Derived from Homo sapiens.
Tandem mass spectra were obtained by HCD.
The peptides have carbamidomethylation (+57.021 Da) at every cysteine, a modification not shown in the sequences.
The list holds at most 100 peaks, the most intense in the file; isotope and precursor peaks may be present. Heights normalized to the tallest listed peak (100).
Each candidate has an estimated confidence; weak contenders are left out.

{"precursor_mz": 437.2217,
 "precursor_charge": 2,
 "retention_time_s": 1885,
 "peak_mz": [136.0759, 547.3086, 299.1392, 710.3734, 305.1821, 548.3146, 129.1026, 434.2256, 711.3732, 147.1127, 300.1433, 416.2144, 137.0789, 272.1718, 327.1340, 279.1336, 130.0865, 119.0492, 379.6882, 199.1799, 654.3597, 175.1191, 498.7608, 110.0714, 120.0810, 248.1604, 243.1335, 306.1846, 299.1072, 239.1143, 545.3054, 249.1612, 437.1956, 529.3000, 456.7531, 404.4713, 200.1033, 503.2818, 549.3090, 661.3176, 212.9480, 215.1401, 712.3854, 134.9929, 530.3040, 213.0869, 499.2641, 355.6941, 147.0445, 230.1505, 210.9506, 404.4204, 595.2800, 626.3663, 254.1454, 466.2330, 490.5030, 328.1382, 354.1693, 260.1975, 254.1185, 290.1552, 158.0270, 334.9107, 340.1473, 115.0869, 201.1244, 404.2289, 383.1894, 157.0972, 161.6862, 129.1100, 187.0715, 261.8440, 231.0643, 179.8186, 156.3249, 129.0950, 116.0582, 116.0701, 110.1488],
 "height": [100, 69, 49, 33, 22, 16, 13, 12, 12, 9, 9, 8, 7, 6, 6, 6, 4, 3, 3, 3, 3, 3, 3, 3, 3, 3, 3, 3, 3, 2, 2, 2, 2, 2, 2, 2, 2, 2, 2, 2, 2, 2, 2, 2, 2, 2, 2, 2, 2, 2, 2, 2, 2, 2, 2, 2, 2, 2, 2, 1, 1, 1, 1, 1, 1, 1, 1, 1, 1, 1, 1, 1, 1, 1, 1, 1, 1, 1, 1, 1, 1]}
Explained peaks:
147.11 → y1 +K
248.16 → y2 +T
305.18 → y3 +G
434.23 → y4 +E
547.31 → y5 +L
710.37 → y6 +Y
327.13 → b2 +YY
129.10 → y1-18
130.09 → y1-17
230.15 → y2-18
416.21 → y4-18
529.30 → y5-18
299.14 → a2
187.07 → int(EG)
215.14 → int(LE-28)
243.13 → int(LE)
136.08 → immonium Y
137.08 → immonium Y isotope
300.14 → a2 isotope
306.18 → y3 isotope
328.14 → b2 isotope
548.31 → y5 isotope
711.37 → y6 isotope
Putative IDs:
* YYLEGTK (0.99)
PTMs: none | Chemical formula: C41H60N8O13 | Calculated monoisotopic mass: 872.4280 Da | Intensity explained: 77% | Bond coverage: 6 of 6 | Protein: CCR4-NOT transcription complex subunit 3 (CNOT3, O75175) | Location: 676-682 | Protein's organism: Homo sapiens | Precursor neutral mass: 872.429 Da | Order not shown by the fragments: none